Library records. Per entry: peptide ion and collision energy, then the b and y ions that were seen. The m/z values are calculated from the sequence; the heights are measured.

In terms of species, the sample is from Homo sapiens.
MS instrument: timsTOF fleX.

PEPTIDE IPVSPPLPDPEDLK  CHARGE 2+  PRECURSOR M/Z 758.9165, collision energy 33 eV
  260.197 : 66 [y2]
  310.213 : 44 [b3]
  375.224 : 100 [y3]
  397.245 : 86 [b4]
  591.350 : 79 [b6]
  601.319 : 44 [y5]
  704.434 : 56 [b7]
  716.346 : 24 [y6]
  813.399 : 51 [y7]
  916.514 : 31 [b9]
  1023.536 : 24 [y9]
  1120.589 : 34 [y10]
  1207.620 : 9 [y11]
  1257.636 : 25 [b12]
  1306.689 : 43 [y12]
  1403.742 : 46 [y13]

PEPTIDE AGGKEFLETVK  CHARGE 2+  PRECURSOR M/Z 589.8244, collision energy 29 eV
  246.181 : 32 [y2]
  347.229 : 81 [y3]
  443.225 : 96 [b5]
  736.424 : 72 [y6]
  832.420 : 75 [b8]
  865.467 : 84 [y7]
  933.468 : 79 [b9]
  1032.536 : 35 [b10]
  1050.583 : 100 [y9]

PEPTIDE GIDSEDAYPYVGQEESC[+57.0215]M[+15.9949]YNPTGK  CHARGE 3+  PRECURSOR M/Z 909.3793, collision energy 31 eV
  402.235 : 65 [y4]
  516.278 : 73 [y5]
  679.341 : 56 [y6]
  688.278 : 28 [b7]
  730.295 : 80 [y12++]
  758.806 : 56 [y13++]
  808.340 : 100 [y14++]
  826.376 : 10 [y7]
  851.342 : 62 [b8]
  938.398 : 81 [y16++]
  1019.930 : 81 [y17++]
  1111.458 : 36 [b10]
  1210.526 : 15 [b11]
  1220.999 : 64 [y21++]

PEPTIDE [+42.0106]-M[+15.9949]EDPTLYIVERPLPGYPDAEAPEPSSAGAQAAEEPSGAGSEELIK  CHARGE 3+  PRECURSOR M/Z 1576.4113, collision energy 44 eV
  631.366 : 49 [y5]
  632.223 : 64 [b5]
  745.307 : 16 [b6]
  775.420 : 37 [y7]
  808.405 : 97 [b13++]
  903.478 : 33 [y9]
  908.371 : 93 [b7]
  1021.455 : 33 [b8]
  1043.500 : 58 [y22++]
  1087.563 : 43 [y11]
  1120.523 : 39 [b9]
  1156.548 : 100 [y24++]
  1192.067 : 70 [y25++]
  1208.573 : 32 [b21++]
  1398.146 : 26 [y29++]
  1405.667 : 41 [b11]
  1487.722 : 24 [y15]
  1556.715 : 67 [y32++]
  1556.726 : 46 [b29++]
  1661.784 : 43 [y34++]

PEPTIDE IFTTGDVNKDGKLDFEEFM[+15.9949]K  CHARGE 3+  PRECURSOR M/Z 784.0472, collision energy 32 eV
  261.160 : 44 [b2]
  699.302 : 85 [y5]
  752.886 : 100 [b14++]
  858.419 : 96 [y14++]
  955.463 : 51 [b17++]
  961.397 : 68 [y7]
  994.967 : 100 [y17++]
  1045.491 : 65 [y18++]
  1091.537 : 53 [b10]
  1119.025 : 75 [y19++]
  1148.558 : 81 [b11]

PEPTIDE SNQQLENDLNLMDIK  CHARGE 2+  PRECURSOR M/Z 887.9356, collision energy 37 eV
  375.224 : 88 [y3]
  458.199 : 83 [b4]
  506.264 : 68 [y4]
  571.283 : 72 [b5]
  619.348 : 96 [y5]
  700.326 : 64 [b6]
  733.391 : 72 [y6]
  814.369 : 32 [b7]
  846.475 : 61 [y7]
  961.502 : 41 [y8]
  1042.480 : 100 [b9]
  1075.545 : 97 [y9]
  1156.523 : 14 [b10]
  1204.588 : 45 [y10]
  1269.607 : 12 [b11]
  1317.672 : 63 [y11]
  1515.674 : 72 [b13]

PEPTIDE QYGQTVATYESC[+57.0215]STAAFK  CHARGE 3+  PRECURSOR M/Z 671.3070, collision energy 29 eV
  365.218 : 17 [y3]
  537.303 : 62 [y5]
  578.257 : 34 [b5]
  632.779 : 97 [y11++]
  748.362 : 78 [b7]
  849.410 : 72 [b8]
  871.398 : 84 [y8]
  1000.440 : 100 [y9]
  1012.473 : 72 [b9]

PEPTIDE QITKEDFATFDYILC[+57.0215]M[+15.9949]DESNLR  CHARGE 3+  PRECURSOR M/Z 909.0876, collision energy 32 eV
  288.203 : 36 [y2]
  402.246 : 37 [y3]
  489.278 : 29 [y4]
  520.710 : 100 [y8++]
  577.252 : 60 [y9++]
  618.321 : 34 [y5]
  648.809 : 43 [b11++]
  715.326 : 48 [y11++]
  715.362 : 12 [b6]
  730.341 : 33 [b12++]
  733.348 : 5 [y6]
  772.840 : 12 [y12++]
  786.883 : 31 [b13++]
  843.425 : 21 [b14++]
  846.374 : 18 [y13++]
  880.383 : 24 [y7]
  923.440 : 25 [b15++]
  996.958 : 21 [b16++]
  1034.515 : 18 [b9]
  1040.414 : 38 [y8]
  1118.992 : 21 [b18++]
  1153.498 : 17 [y9]
  1162.509 : 23 [b19++]
  1192.033 : 34 [y19++]
  1219.530 : 42 [b20++]
  1242.557 : 27 [y20++]
  1266.582 : 22 [y10]
  1276.072 : 34 [b21++]
  1296.611 : 26 [b11]

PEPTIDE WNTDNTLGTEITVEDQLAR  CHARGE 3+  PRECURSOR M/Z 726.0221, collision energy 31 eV
  301.130 : 11 [b2]
  359.240 : 25 [y3]
  366.188 : 45 [y6++]
  466.246 : 27 [y8++]
  487.299 : 15 [y4]
  522.788 : 25 [y9++]
  602.326 : 27 [y5]
  631.247 : 60 [b5]
  666.344 : 30 [y12++]
  722.886 : 19 [y13++]
  731.368 : 34 [y6]
  732.295 : 15 [b6]
  773.410 : 19 [y14++]
  830.431 : 54 [y15++]
  830.437 : 65 [y7]
  845.379 : 21 [b7]
  902.400 : 12 [b8]
  931.484 : 100 [y8]
  995.490 : 24 [y18++]
  1003.448 : 19 [b9]
  1044.568 : 23 [y9]
  1132.491 : 5 [b10]
  1173.611 : 5 [y10]
  1245.575 : 11 [b11]
  1274.659 : 10 [y11]
  1331.680 : 14 [y12]
  1346.622 : 21 [b12]

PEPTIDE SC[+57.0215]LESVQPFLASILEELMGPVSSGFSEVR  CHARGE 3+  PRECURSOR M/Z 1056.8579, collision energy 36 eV
  676.297 : 69 [b6]
  781.384 : 69 [y7]
  804.356 : 45 [b7]
  868.416 : 73 [y8]
  1004.506 : 100 [y19++]
  1064.537 : 32 [y10]
  1121.559 : 16 [y11]
  1183.109 : 49 [y22++]
  1232.598 : 74 [b11]

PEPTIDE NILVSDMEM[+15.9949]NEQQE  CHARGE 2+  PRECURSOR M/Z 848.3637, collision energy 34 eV
  228.134 : 100 [b2]
  341.218 : 76 [b3]
  404.178 : 67 [y3]
  440.287 : 45 [b4]
  642.346 : 59 [b6]
  773.386 : 10 [b7]
  794.299 : 14 [y6]
  902.429 : 14 [b8]
  1049.464 : 64 [b9]
  1292.550 : 57 [b11]
  1355.509 : 28 [y11]

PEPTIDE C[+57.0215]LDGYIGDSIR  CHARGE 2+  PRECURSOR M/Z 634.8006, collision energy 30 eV
  274.122 : 86 [b2]
  288.203 : 71 [y2]
  389.149 : 56 [b3]
  446.170 : 45 [b4]
  490.262 : 56 [y4]
  547.283 : 65 [y5]
  609.234 : 10 [b5]
  660.367 : 66 [y6]
  722.318 : 23 [b6]
  823.431 : 59 [y7]
  880.452 : 60 [y8]
  894.366 : 9 [b8]
  995.479 : 100 [y9]
  1108.563 : 47 [y10]